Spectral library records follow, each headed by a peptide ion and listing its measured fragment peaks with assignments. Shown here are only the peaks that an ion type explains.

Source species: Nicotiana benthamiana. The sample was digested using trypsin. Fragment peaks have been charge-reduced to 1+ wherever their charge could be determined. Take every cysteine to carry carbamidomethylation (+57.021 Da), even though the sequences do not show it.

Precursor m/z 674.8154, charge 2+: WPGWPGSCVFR
120.081 67 imm(F)
155.081 25 PG internal
159.092 204 imm(W)
175.119 36 y_1
244.108 11 GW internal
256.144 33 a_2
284.140 25 b_2
313.166 14 a_3
341.161 180 b_3
499.245 89 a_4
527.239 42 b_4
581.287 10 y_4
668.317 18 y_5
725.337 65 y_6
805.367 18 y_7-NH3
822.392 999 y_7
991.451 10 y_8-NH3
1008.471 113 y_8
1065.492 188 y_9
1162.545 288 y_10
1348.621 196 p
Confidence: secure

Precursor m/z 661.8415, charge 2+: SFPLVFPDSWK
120.081 975 imm(F)
129.102 145 y_1-H2O
130.086 57 y_1-NH3
147.113 159 y_1
159.091 80 imm(W)
207.113 504 a_2
235.107 103 b_2
332.160 78 b_3
420.225 86 y_3
445.242 30 b_4
632.303 486 y_5
691.388 144 b_6
761.360 37 y_6-H2O
779.371 659 y_6
878.439 857 y_7
991.524 350 y_8
1088.577 999 y_9
Confidence: secure

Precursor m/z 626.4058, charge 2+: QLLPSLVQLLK
101.071 19 a_1
129.102 17 y_1-H2O
130.086 13 y_1-NH3
147.112 37 y_1
157.097 10 PS-CO internal
185.092 15 PS internal
214.155 191 a_2
224.139 98 b_2-H2O
225.123 28 b_2-NH3
242.150 216 b_2
260.197 17 y_2
280.165 12 LPS-H2O internal
298.176 17 LPS internal
337.223 70 b_3-H2O
338.206 31 b_3-NH3
341.218 13 LVQ internal
355.234 166 b_3
373.282 15 y_3
397.244 20 PSLV internal
501.339 38 y_4
525.303 36 PSLVQ internal
600.407 40 y_5
638.386 79 PSLVQL internal
713.492 38 y_6
723.475 13 a_7
733.457 20 b_7-H2O
751.470 55 b_7
800.524 77 y_7
861.517 28 b_8-H2O
879.564 11 y_8-H2O
897.575 999 y_8
974.602 22 b_9-H2O
1010.658 197 y_9
1123.742 13 y_10
Confidence: secure

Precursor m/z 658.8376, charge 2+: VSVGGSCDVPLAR
159.113 164 a_2
169.097 148 b_2-H2O
175.119 210 y_1
187.107 246 b_2
268.165 111 b_3-H2O
456.292 471 y_4
555.360 388 y_5
565.785 138 y_11++
670.389 169 y_6
830.418 201 y_7
917.451 164 y_8
974.471 265 y_9
1031.492 999 y_10
1130.557 145 y_11
Confidence: secure